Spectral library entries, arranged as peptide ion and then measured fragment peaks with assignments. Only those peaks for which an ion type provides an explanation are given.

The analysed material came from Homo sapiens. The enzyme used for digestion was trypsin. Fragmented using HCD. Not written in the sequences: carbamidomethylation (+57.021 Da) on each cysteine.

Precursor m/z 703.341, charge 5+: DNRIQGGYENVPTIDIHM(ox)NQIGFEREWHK
mz:244.092; intensity:7; annotation:int(EN)
mz:350.134; intensity:19; annotation:int(GYE)
mz:386.176; intensity:7; annotation:b3
mz:427.219; intensity:31; annotation:int(PTID)
mz:499.262; intensity:23; annotation:b4
mz:517.235; intensity:9; annotation:b9^2
mz:574.261; intensity:8; annotation:b10^2
mz:623.797; intensity:41; annotation:b11^2
mz:627.317; intensity:35; annotation:b5
mz:684.340; intensity:8; annotation:b6
mz:737.393; intensity:30; annotation:y5-H2O
mz:741.360; intensity:36; annotation:b7
mz:756.372; intensity:100; annotation:y18^3
mz:795.884; intensity:9; annotation:y12^2
mz:832.406; intensity:10; annotation:y13-CH4SO^2
mz:864.405; intensity:22; annotation:y13^2
mz:876.435; intensity:7; annotation:a8
mz:904.433; intensity:47; annotation:b8
mz:946.459; intensity:10; annotation:y15-CH4SO^2
mz:978.466; intensity:29; annotation:y15^2
mz:1033.469; intensity:34; annotation:b9
mz:1035.506; intensity:45; annotation:b18^2
mz:1088.526; intensity:20; annotation:y8
mz:1134.043; intensity:24; annotation:y18^2
mz:1147.515; intensity:68; annotation:b10
mz:1218.582; intensity:22; annotation:a11
mz:1246.575; intensity:27; annotation:b11
How sure: 0.99

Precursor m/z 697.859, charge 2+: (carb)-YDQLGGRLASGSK
mz:101.071; intensity:18; annotation:immonium Q
mz:129.102; intensity:73; annotation:y1-H2O
mz:130.086; intensity:31; annotation:y1-NH3
mz:136.076; intensity:96; annotation:immonium Y
mz:147.113; intensity:64; annotation:y1
mz:179.082; intensity:46; annotation:a1
mz:207.076; intensity:38; annotation:b1
mz:216.098; intensity:8; annotation:int(ASG)
mz:234.146; intensity:17; annotation:y2
mz:244.095; intensity:9; annotation:int(DQ)
mz:291.168; intensity:16; annotation:y3
mz:322.102; intensity:40; annotation:b2
mz:378.199; intensity:38; annotation:y4
mz:450.160; intensity:29; annotation:b3
mz:528.299; intensity:8; annotation:y11-H2O^2
mz:528.793; intensity:37; annotation:y11-NH3^2
mz:537.306; intensity:46; annotation:y11^2
mz:594.820; intensity:41; annotation:y12^2
mz:688.856; intensity:28; annotation:p-H2O^2
mz:689.340; intensity:37; annotation:p-NH3^2
mz:775.439; intensity:18; annotation:y8
mz:814.442; intensity:9; annotation:y9-H2O
mz:815.442; intensity:10; annotation:y9-NH3
mz:832.465; intensity:100; annotation:y9
mz:928.532; intensity:9; annotation:y10-NH3
mz:945.548; intensity:57; annotation:y10
mz:1017.511; intensity:16; annotation:b9
mz:1056.579; intensity:9; annotation:y11-NH3
mz:1161.555; intensity:17; annotation:b11
mz:1188.621; intensity:21; annotation:y12
mz:1248.593; intensity:20; annotation:b12
How sure: 0.99